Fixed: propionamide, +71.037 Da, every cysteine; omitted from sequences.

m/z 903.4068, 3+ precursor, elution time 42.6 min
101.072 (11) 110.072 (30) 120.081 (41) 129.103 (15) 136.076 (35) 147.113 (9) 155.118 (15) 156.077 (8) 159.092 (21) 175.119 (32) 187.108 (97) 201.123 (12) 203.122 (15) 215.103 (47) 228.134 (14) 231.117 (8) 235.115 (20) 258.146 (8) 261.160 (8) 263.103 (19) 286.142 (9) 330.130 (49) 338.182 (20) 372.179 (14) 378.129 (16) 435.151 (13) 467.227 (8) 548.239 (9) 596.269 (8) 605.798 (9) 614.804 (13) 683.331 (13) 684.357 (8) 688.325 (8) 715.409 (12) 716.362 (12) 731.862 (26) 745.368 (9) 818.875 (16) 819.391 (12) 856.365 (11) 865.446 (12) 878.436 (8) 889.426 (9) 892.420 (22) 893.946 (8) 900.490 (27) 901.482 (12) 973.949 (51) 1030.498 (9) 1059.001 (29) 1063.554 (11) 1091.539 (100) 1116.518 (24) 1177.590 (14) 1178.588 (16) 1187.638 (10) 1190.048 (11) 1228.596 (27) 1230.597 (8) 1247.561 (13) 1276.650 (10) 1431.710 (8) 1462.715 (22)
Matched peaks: H immonium = 110.072, F immonium = 120.081, Y immonium = 136.076, y1 = 175.119, a2 = 187.108, b2 = 215.103, internal DF = 263.103, internal DGI = 286.142, b3 = 330.130, y2 = 338.182, internal PHH = 372.179, internal DFD = 378.129, internal DFDG = 435.151, y3 = 467.227, y4 = 596.269, y10-H2O++ = 605.798, y10++ = 614.804, y11++ = 683.331, y12++ = 731.862, y13++ = 818.875, y7 = 865.446, y14++ = 892.420, y15++ = 973.949, y16++ = 1030.498, y17++ = 1059.001, y9 = 1091.539, y18++ = 1116.518, y19++ = 1190.048, y10 = 1228.596, y20++ = 1247.561, y12 = 1462.715
Ranked matches: {"DVDFDGIYFCPHHPEAVVEEYR": 0.99}
Mods: only the fixed ones
Elemental formula: C123H170N30O38S
Mass error: -1.0 ppm
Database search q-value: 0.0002
Order not fixed by the main ion series: D1-V2, P14-E15, A16-V18

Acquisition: The digest was prepared with trypsin. Recorded on Q Exactive.